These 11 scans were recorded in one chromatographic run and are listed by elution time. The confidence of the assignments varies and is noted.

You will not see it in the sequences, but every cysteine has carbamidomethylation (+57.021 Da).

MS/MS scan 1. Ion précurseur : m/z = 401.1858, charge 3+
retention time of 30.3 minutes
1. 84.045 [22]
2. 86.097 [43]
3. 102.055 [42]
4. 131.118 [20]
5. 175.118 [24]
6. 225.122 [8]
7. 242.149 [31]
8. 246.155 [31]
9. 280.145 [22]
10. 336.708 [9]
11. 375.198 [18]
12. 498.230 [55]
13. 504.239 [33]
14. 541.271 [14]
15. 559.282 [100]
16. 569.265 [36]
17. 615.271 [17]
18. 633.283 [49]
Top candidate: REDPAEEEAR (confidence 0.99)
Calculated mass: 1200.5371 Da
Precursor error: -1.3 ppm
Peak identities:
- 498.230: b4+
- 633.283: y5+
- 102.055: immonium E
- 569.265: b5+
- 504.239: y4+
- 246.155: y2+
- 175.118: y1+
- 84.045: immonium E-H2O
- 375.198: y3+
- 615.271: y5-H2O+
- 541.271: a5+

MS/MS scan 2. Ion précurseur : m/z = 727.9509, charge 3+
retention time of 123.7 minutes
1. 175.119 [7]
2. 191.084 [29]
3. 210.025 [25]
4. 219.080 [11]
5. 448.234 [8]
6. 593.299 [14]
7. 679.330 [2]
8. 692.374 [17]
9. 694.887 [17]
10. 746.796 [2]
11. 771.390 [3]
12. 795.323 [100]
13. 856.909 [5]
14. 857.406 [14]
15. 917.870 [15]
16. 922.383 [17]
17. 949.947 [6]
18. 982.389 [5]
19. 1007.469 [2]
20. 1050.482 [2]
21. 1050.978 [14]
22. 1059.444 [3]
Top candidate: SMEGGMPGMGGMHGGMGGDMAAR (confidence 0.90)
Calculated mass: 2180.8352 Da
Precursor error: -2.0 ppm
Peak identities:
- 795.323: y17++
- 191.084: a2+
- 922.383: y10+
- 917.870: y20++
- 219.080: b2+
- 448.234: y4+
- 175.119: y1+
- 982.389: y21++
- 1059.444: y11+
- 746.796: y16++

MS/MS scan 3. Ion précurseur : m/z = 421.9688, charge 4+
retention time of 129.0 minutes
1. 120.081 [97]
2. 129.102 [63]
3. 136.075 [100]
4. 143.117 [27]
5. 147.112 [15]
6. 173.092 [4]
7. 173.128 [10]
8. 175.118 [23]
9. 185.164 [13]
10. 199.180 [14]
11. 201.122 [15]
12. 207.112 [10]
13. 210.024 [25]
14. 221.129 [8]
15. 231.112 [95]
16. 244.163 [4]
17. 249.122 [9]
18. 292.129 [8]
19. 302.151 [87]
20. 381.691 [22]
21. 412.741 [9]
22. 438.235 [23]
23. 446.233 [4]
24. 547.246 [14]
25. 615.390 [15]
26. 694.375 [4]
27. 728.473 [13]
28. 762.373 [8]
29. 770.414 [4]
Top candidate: FTAEVYVLSKEEGGR (confidence 0.90)
Calculated mass: 1683.8468 Da
Precursor error: -0.4 ppm
Peak identities:
- 136.075: immonium Y
- 120.081: immonium F
- 231.112: b2-H2O+
- 302.151: b3-H2O+
- 175.118: y1+
- 438.235: y8++
- 381.691: y7++
- 201.122: internal LS
- 547.246: y5+
- 173.128: internal LS-CO
- 249.122: b2+
- 221.129: a2+
- 762.373: y7+
- 173.092: internal TA

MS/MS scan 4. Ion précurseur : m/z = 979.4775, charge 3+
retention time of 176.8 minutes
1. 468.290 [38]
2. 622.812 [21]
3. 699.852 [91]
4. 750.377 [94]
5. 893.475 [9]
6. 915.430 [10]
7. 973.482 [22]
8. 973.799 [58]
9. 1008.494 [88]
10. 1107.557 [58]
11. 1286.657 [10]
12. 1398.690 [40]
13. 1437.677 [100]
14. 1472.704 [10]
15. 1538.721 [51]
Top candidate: GQYDNYRVNVIDTPGHVDFTIEVER (confidence 0.90)
Calculated mass: 2935.4100 Da
Precursor error: +0.2 ppm
Peak identities:
- 1437.677: b12+
- 750.377: y13++
- 699.852: y12++
- 1008.494: y8+
- 973.799: precursor-NH3+++
- 1107.557: y9+
- 1538.721: b13+
- 1398.690: y12+
- 973.482: precursor-H2O+++
- 622.812: y10++
- 915.430: b16++
- 893.475: y7+

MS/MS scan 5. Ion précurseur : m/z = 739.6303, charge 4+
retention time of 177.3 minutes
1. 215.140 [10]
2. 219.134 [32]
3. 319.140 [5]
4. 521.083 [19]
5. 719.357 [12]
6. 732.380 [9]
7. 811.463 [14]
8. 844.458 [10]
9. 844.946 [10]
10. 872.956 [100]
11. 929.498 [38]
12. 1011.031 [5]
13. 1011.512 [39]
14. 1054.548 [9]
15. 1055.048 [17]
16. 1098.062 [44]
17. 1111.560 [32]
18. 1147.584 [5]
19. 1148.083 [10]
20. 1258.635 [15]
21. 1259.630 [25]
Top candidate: LTNGFEVSSYIGGEGHNLQEHSVVLIR (confidence 0.90)
Calculated mass: 2954.4886 Da
Precursor error: +1.2 ppm
Peak identities:
- 872.956: y16++
- 1098.062: y20++
- 929.498: y17++
- 1055.048: y19++ 13C
- 215.140: b2+
- 732.380: y20+++
- 1054.548: y19++
- 319.140: internal NGF
- 1011.031: y18++

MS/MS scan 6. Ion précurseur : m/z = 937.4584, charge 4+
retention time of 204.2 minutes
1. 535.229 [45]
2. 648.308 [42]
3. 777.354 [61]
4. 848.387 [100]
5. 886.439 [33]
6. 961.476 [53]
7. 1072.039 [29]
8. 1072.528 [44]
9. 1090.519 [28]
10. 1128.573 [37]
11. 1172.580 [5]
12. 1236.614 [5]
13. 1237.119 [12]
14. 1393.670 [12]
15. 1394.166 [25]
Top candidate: KLVNLAVETGCDALHPGYGFLSENAELAEICAER (confidence 0.90)
Calculated mass: 3745.8080 Da
Precursor error: -0.9 ppm
Peak identities:
- 848.387: y7+
- 777.354: y6+
- 961.476: y8+
- 535.229: y4+
- 648.308: y5+
- 1128.573: b21++
- 886.439: b25+++
- 1072.039: b20++
- 1090.519: y9+
- 1394.166: b26++ 13C
- 1237.119: b23++ 13C
- 1393.670: b26++
- 1236.614: b23++

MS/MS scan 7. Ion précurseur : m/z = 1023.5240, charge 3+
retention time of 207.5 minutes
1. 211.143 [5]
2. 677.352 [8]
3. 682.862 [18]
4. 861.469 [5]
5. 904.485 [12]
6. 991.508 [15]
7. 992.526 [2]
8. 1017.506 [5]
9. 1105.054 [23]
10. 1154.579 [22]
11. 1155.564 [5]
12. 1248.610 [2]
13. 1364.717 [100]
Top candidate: YSGDVEQTSVGLQLNIPIYSGGLTSSQVR (confidence 0.60)
Peak identities:
- 1364.717: y13+
- 1154.579: y11+
- 682.862: y13++
- 991.508: y10+
- 904.485: y9+
- 677.352: y6+
- 211.143: internal IP

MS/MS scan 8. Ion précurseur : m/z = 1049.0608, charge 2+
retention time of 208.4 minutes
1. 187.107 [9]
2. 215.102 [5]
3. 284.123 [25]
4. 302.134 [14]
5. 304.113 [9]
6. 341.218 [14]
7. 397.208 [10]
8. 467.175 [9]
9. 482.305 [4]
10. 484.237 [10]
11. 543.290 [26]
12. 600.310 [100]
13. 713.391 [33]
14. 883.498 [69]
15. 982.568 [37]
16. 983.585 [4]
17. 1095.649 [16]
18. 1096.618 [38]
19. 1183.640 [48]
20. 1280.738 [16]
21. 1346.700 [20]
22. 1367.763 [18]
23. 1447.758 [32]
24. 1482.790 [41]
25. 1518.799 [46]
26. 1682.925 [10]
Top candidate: DVSLSIDSGQIVGLLGPNGAGK (confidence 0.99)
Calculated mass: 2096.1113 Da
Precursor error: -2.0 ppm
Peak identities:
- 600.310: y7+
- 883.498: y10+
- 1482.790: y16+
- 982.568: y11+
- 713.391: y8+
- 543.290: y6+
- 284.123: b3-H2O+
- 1367.763: y15+
- 1095.649: y12+
- 1280.738: y14+
- 302.134: b3+
- 341.218: internal QIV
- 397.208: b4-H2O+
- 1682.925: y18+
- 484.237: b5-H2O+
- 187.107: a2+
- 215.102: b2+

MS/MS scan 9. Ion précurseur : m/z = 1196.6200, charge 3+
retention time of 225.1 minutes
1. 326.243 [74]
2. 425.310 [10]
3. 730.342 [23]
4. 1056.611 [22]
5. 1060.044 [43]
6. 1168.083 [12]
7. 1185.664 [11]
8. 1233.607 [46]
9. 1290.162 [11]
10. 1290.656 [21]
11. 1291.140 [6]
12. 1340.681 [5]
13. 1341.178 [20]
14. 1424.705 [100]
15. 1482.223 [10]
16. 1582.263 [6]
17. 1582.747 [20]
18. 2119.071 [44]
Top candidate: VILVNSNPATIMTDPAMADATYIEPIKWQSVAK (confidence 0.90)
Calculated mass: 3586.8415 Da
Precursor error: -0.9 ppm
Peak identities:
- 1424.705: y26++
- 326.243: b3+
- 1233.607: y22++
- 2119.071: y19+
- 1060.044: y19++
- 1056.611: y9+
- 1290.656: y23++ 13C
- 1168.083: y21++
- 1290.162: y23++
- 1185.664: y10+
- 425.310: b4+
- 1582.263: y29++
- 1340.681: y24++

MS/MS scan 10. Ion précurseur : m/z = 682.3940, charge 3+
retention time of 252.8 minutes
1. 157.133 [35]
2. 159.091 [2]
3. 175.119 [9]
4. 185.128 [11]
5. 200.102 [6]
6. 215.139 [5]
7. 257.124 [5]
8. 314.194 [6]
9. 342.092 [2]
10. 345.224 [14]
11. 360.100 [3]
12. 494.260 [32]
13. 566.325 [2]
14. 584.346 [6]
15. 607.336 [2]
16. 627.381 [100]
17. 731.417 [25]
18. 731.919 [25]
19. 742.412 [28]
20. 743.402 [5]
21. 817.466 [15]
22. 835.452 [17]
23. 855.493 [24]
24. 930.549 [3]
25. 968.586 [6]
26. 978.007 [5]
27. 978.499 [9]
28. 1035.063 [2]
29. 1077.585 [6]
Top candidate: AQGITLPPGLEILDPELIR (confidence 0.99)
Calculated mass: 2044.1568 Da
Precursor error: +1.6 ppm
Peak identities:
- 627.381: y5+
- 494.260: internal PPGLE
- 742.412: y6+
- 731.919: y13++ 13C
- 731.417: y13++
- 855.493: y7+
- 175.119: y1+
- 968.586: y8+
- 314.194: y5++
- 200.102: b2+
- 1077.585: b11+
- 215.139: internal IT
- 257.124: b3+
- 930.549: b10-H2O+
- 566.325: b6-H2O+

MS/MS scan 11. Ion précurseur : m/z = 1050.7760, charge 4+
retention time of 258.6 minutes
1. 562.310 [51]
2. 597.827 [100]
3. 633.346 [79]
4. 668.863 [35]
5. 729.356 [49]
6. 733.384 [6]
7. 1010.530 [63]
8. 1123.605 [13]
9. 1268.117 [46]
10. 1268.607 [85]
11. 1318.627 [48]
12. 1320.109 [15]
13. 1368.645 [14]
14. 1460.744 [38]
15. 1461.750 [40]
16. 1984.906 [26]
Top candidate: DSYLHIPAIIAAAEVTGATAIHPGYGFLAENADFAEQVEK (confidence 0.90)
Calculated mass: 4199.0851 Da
Precursor error: -2.4 ppm
Peak identities:
- 597.827: b11++
- 633.346: b12++
- 1010.530: b9+
- 562.310: b10++
- 729.356: b6+
- 1318.627: y25++
- 1268.117: y24++
- 668.863: b13++
- 1984.906: y18+
- 1123.605: b10+
- 733.384: b14++

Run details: The sample derives from Pseudomonas putida KT2440. Recorded for this sample: strain: PaW85 (KT2440 isogenic); material: whole cells; genotype: wild type; medium: M9 glucose + casamino acids; time: mid-log phase. Protease used: trypsin. Mass spectrometer: LTQ Orbitrap XL.